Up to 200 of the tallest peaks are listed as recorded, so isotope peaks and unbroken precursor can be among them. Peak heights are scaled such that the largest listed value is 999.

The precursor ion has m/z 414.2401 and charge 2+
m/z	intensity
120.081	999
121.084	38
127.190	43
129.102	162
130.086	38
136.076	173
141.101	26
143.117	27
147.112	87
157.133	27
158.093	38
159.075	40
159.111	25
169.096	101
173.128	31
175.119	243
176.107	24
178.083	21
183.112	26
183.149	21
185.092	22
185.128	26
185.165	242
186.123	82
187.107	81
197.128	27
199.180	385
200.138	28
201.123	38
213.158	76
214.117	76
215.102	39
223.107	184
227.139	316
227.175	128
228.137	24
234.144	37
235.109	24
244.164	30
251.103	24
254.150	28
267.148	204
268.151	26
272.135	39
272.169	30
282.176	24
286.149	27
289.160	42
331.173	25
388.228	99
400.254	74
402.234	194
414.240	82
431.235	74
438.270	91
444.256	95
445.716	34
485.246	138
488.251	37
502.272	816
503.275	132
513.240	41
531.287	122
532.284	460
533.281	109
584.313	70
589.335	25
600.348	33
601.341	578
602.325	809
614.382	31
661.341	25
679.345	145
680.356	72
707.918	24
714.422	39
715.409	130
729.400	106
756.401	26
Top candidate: [+42.0106]-ALVNVNR 99%
Mods: acetylation on the N-terminus
Chemical formula: C35H62N12O11
Mass error: -0.5 ppm
Cleavages seen: 6 of 6
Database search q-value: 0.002
Observed mass: 826.466 Da
Order taken from the database: none
Peak identities:
502.272,y4+
601.341,y5+
227.139,b2+
175.119,y1+
485.246,y4-NH3+
503.275,y4+ isotope
388.228,y3+
414.240,precursor++
584.313,y5-NH3+
289.160,y2+
272.135,y2-NH3+
714.422,y6+
158.093,y1-NH3+

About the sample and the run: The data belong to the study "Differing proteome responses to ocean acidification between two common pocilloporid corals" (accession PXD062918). The sample originates from Stylophora pistillata. Conditions of this sample: material: whole body tissue; treatment: seawater pCO2 ~480 ppm (control); time: 62 days; medium: seawater at 28 C; method: Q Exactive HF, label-free. The enzyme used for digestion was trypsin. Peptide fragmentation: HCD.